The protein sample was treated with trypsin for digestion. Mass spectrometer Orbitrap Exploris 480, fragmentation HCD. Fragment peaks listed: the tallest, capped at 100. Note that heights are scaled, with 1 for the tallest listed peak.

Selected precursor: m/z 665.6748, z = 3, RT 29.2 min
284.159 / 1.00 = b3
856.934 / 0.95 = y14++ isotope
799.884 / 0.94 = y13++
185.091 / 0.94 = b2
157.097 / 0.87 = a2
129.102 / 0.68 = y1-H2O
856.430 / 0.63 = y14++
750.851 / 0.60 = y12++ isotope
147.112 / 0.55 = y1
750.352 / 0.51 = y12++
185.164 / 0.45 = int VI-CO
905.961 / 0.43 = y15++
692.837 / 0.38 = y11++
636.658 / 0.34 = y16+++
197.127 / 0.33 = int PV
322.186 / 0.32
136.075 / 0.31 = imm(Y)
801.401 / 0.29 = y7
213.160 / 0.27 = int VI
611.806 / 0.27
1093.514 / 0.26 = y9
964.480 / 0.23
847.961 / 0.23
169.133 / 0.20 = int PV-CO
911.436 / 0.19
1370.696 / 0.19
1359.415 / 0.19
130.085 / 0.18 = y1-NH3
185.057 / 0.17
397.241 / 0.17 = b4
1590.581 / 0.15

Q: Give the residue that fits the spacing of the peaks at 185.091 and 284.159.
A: A difference of 99.068 is observed; it matches valine (V), residue mass 99.068.

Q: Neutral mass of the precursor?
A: M = (m/z − 1.00728) × 3 = 1994.003 Da.

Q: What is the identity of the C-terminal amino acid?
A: Residue: lysine (K).

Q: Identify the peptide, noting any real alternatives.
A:
1. SPVIVDYKEYHTDTTVK | 0.99